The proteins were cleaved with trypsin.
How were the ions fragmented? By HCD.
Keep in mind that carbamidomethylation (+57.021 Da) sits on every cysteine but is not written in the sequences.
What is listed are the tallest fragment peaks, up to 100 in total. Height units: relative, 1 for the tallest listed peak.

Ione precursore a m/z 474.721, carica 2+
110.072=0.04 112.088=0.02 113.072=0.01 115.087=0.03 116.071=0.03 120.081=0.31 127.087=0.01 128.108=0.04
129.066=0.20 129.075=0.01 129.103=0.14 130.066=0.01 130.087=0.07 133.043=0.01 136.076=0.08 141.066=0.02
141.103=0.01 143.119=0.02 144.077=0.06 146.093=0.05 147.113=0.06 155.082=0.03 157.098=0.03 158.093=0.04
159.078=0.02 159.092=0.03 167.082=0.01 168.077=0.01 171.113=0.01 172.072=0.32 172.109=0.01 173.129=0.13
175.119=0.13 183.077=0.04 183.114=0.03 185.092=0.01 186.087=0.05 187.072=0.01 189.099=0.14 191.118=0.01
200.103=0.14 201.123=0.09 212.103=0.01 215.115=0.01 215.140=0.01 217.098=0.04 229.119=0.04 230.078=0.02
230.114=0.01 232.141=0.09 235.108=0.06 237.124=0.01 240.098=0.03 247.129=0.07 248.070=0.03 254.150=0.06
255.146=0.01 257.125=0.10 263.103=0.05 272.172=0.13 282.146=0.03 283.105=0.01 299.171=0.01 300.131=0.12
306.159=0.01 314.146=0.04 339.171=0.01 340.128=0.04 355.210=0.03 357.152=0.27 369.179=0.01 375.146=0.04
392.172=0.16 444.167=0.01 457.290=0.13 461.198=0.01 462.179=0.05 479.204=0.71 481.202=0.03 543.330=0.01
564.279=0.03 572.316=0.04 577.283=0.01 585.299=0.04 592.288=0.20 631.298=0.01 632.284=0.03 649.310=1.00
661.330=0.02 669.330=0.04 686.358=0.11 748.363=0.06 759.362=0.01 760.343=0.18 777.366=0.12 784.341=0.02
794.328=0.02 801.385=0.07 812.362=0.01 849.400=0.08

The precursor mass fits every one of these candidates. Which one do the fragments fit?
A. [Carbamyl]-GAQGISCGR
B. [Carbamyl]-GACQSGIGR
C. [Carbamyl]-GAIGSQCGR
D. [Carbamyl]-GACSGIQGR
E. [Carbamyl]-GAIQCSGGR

A fits best. How many b and y ions match? 10 for A, 4 for B, 5 for C, 4 for D and 4 for E.

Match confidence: 0.99
Peak labels: 175.119 y1 +R | 232.141 y2 +G | 392.172 y3 +C | 479.204 y4 +S | 592.288 y5 +I | 649.310 y6 +G | 777.366 y7 +Q | 172.072 b2 +[Carbamyl]-GA | 300.131 b3 +Q | 357.152 b4 +G | 158.093 y1-NH3 | 215.115 y2-NH3 | 375.146 y3-NH3 | 461.198 y4-H2O | 462.179 y4-NH3 | 631.298 y6-H2O | 632.284 y6-NH3 | 759.362 y7-H2O | 760.343 y7-NH3 | 283.105 b3-NH3 | 340.128 b4-NH3 | 144.077 a2 | 143.119 int. GI-CO | 171.113 int. GI | 172.109 int. AQ-CO | 173.129 int. IS-CO | 183.114 int. IS-H2O | 186.087 int. QG | 200.103 int. AQ | 201.123 int. IS | 248.070 int. SC | 257.125 int. AQG | 299.171 int. QGI | 112.088 R-NH3 immonium | 133.043 C(cam) immonium